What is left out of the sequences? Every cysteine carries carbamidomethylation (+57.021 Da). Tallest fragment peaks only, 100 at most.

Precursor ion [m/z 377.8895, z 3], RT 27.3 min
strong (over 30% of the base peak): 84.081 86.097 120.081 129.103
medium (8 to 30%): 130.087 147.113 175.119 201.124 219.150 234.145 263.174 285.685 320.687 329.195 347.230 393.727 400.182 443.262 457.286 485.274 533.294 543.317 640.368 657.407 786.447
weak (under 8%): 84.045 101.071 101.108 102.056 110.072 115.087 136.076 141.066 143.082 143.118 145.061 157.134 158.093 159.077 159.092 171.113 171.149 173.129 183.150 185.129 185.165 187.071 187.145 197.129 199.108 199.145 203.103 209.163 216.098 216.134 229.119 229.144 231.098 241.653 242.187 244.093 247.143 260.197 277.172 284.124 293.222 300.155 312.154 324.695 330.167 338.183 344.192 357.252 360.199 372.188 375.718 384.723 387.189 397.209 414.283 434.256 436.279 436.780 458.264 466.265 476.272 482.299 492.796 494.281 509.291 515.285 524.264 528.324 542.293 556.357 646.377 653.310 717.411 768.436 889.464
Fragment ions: E-H2O immonium = 84.045; K-NH3 immonium = 84.081; K immonium = 101.108; E immonium = 102.056; F immonium = 120.081; y1-NH3 = 158.093; y1 = 175.119; a2 = 219.150; b2 = 247.143; int. VET-H2O = 312.154; y3 = 329.195; int. VET = 330.167; y7-H2O^2+ = 384.723; y7^2+ = 393.727; y8-H2O^2+ = 434.256; y8^2+ = 443.262; y4 = 457.286; int. ETVK = 458.264; y9^2+ = 492.796; y5 = 556.357; y6 = 657.407; y7-H2O = 768.436; y7 = 786.447
Proposed sequence: FVVETVKPGR - secure, 99%
PTMs: none
Precursor neutral mass: 1130.647 Da
Residues the ladder does not order: P8-G9

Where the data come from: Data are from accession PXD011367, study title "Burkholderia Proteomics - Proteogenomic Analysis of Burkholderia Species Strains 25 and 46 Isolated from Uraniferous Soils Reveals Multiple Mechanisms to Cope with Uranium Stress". This sample is of Burkholderia sp. H5.7(2011) origin. The sample: strain: SRS-46; genome: SAMN08567954; material: cells; treatment: uranyl nitrate; dose: 1000 µM uranium; time: 1 day; medium: 4 M medium with 0.04% yeast extract. Enzyme: trypsin. Analysis was carried out on Q Exactive.